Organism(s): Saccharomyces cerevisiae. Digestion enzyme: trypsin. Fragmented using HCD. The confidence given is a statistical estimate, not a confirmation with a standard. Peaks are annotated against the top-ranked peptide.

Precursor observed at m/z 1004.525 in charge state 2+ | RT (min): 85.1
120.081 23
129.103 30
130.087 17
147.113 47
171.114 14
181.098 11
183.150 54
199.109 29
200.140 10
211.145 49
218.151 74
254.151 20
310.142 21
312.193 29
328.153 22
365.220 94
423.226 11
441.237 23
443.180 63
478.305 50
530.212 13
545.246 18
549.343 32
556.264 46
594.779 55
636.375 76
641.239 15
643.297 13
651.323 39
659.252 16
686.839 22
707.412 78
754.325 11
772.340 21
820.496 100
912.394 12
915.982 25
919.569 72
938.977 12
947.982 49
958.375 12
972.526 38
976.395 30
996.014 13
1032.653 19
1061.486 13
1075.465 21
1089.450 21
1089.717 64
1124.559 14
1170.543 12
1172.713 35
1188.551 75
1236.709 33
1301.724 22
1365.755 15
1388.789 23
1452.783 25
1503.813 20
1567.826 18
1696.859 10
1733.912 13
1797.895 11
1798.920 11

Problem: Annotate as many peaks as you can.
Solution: 147.113: y1 +K, 218.151: y2 +A, 365.220: y3 +F, 478.305: y4 +L, 549.343: y5 +A, 636.375: y6 +S, 707.412: y7 +A, 820.496: y8 +L, 919.569: y9 +V, 1032.653: y10 +L, 1236.709: y12 +M[Oxidation]G, 1365.755: y13 +E, 1452.783: y14 +S, 1696.859: y16 +ED, 1797.895: y17 +T, 947.982: y18^2 +P, 211.145: b2 +LP, 312.193: b3 +T, 441.237: b4 +E, 556.264: b5 +D, 643.297: b6 +S, 772.340: b7 +E, 976.395: b9 +M[Oxidation]G, 1188.551: b11 +LV, 129.103: y1-18, 130.087: y1-17, 200.140: y2-18, 1172.713: y12-64, 1388.789: y14-64, 1503.813: y15-64, 1733.912: y17-64, 915.982: y18-64^2, 938.977: y18-18^2, 423.226: b4-18, 754.325: b7-18, 912.394: b9-64, 1124.559: b11-64, 1170.543: b11-18, 183.150: a2, 972.526: precursor-64^2, 996.014: precursor-17^2, 171.114: internal GL, 181.098: internal PT-18, 199.109: internal PT, 310.142: internal PTE-18, 328.153: internal PTE, 443.180: internal PTED, 530.212: internal PTEDS, 659.252: internal PTEDSE, 120.081: imm F

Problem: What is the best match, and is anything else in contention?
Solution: LPTEDSEM[Oxidation]GLVLASALFAK
Probability correct: 99%

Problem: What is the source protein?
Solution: NADH-cytochrome b5 reductase 2 (MCR1, P36060), residues 75 to 93.

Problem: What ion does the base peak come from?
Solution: Peak m/z 820.496 -> y8: the last 8 residues (LASALFAK), charge 1+.

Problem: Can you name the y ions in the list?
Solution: y1, y2, y3, y4, y5, y6, y7, y8, y9, y10, y12, y13, y14, y16, y17 and y18.

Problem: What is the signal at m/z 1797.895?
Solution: m/z 1797.895 is assigned as y17, that is, the last 17 residues (TEDSEMGLVLASALFAK), charge 1+.